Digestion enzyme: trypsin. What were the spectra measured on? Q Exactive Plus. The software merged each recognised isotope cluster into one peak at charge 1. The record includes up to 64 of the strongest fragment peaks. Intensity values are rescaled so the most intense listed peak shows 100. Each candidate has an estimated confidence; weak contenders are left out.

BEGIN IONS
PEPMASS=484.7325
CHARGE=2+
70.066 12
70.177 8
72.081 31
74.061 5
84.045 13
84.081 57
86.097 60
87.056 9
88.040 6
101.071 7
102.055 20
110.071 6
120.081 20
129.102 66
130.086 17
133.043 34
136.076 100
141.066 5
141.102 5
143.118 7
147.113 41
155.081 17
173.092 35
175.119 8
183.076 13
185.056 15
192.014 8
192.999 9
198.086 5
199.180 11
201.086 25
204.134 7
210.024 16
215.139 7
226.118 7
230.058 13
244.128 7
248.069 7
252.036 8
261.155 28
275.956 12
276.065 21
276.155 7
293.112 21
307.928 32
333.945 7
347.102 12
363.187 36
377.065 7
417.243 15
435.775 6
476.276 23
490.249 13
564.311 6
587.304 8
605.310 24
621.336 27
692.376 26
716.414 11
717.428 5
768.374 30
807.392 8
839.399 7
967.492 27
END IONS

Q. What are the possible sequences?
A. EAYEISEK (99%)

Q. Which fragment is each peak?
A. E-H2O immonium = 84.05, K-NH3 immonium = 84.08, L/I immonium = 86.10, a1 = 102.06, y1-H2O = 129.10, y1-NH3 = 130.09, Y immonium = 136.08, y1 = 147.11, a2 = 173.09, b2-H2O = 183.08, b2 = 201.09, y2 = 276.16, y3 = 363.19, y4 = 476.28, y5-H2O = 587.30, y5 = 605.31, y6 = 768.37

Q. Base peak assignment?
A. m/z 136.076 is identified as Y immonium, representing the immonium ion of tyrosine.

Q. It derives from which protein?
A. Protein translocase subunit SecA (secA, A0A1M5JL05), residues 96 to 103.

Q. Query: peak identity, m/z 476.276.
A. The peak at m/z 476.276 is y4: the last 4 residues (ISEK), charge 1+.

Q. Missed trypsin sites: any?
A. No missed cleavages.